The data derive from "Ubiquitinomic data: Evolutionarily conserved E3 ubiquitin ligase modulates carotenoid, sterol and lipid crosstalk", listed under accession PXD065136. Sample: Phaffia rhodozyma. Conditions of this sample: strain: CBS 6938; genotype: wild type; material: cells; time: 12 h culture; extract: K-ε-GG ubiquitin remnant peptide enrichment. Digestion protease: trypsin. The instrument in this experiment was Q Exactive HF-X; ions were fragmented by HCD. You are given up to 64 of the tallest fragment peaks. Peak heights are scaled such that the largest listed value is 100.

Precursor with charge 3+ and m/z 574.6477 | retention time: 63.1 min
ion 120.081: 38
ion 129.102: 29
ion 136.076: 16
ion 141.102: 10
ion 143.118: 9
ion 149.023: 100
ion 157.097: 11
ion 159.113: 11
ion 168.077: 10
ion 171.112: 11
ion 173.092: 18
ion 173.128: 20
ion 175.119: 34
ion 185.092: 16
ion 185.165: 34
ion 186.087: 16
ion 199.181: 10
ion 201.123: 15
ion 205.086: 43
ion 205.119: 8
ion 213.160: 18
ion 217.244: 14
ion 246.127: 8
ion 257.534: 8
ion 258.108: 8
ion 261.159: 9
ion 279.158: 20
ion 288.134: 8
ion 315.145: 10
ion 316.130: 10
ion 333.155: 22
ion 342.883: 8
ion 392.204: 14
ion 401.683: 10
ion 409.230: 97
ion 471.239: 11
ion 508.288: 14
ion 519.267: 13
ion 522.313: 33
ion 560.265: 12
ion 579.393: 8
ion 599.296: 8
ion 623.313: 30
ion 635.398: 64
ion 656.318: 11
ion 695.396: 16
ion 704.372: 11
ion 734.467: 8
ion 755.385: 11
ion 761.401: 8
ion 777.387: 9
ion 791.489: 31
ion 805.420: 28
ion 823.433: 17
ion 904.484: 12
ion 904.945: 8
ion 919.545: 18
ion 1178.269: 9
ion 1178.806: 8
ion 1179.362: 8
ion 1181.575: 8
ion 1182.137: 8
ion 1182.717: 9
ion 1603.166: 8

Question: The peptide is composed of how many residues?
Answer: Peptide length = 14 residues.

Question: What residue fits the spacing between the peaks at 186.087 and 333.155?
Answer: Here the gap is 147.068, a match for phenylalanine (F) with its residue mass of 147.068.

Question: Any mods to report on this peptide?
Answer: Yes. On the peptide: a diglycine remnant of ubiquitin on K6.

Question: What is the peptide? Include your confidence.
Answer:
1. QGFPMK[+114.0429]QGVLLPHR, probability 99%

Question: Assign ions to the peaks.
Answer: y1 = 175.119; y3 = 409.230; y3²⁺ = 205.119; y4 = 522.313; y5 = 635.398; y6 = 734.467; y7 = 791.489; y8 = 919.545; y11²⁺ = 695.396; b2 = 186.087; b3 = 333.155; y3-NH3 = 392.204; b2-H2O = 168.077; b3-H2O = 315.145; b3-NH3 = 316.130; int. PMK[+114.0429] = 471.239; int. PMK[+114.0429]Q = 599.296; int. PMK[+114.0429]QG = 656.318; int. PMK[+114.0429]QGV = 755.385; imm(F) = 120.081

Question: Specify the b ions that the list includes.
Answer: b2 and b3.

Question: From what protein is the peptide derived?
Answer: 40S ribosomal protein S6 (A0A0F7SYU1), residues 59 to 72.

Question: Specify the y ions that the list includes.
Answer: y1, y3, y4, y5, y6, y7, y8 and y11.